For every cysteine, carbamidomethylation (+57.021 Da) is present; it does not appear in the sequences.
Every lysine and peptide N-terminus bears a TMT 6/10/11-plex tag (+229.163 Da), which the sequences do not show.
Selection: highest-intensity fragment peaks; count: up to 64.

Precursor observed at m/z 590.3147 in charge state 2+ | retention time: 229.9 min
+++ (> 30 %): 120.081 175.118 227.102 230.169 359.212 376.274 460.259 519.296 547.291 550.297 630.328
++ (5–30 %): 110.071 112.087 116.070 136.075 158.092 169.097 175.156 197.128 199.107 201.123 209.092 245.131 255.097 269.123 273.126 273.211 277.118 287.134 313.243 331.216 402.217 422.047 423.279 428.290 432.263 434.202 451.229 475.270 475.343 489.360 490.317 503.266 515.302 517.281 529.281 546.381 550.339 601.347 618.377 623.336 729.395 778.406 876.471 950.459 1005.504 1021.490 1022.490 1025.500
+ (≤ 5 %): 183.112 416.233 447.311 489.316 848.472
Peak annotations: 175.118 (y1+ +R); 451.229 (y3+ +FE); 550.297 (y4+ +V); 778.406 (y6+ +LD); 402.217 (b2+ +GD); 515.302 (b3+ +L); 630.328 (b4+ +D); 729.395 (b5+ +V); 876.471 (b6+ +F); 1005.504 (b7+ +E); 158.092 (y1-NH3+); 287.134 (y2-NH3+); 434.202 (y3-NH3+); 848.472 (a6+); 112.087 (immonium R-NH3); 120.081 (immonium F); 230.169 (whole tag)
Rank 1: GDLDVFER (0.99)
Backbone bonds with an ion: 6 of 7
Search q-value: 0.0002
Neutral mass: 1178.615 Da

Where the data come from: The sample was taken from Chlamydomonas reinhardtii. Sample details: method: TMT 6-plex, Q Exactive Plus. The proteins underwent trypsin digestion. Precursors were fragmented using HCD.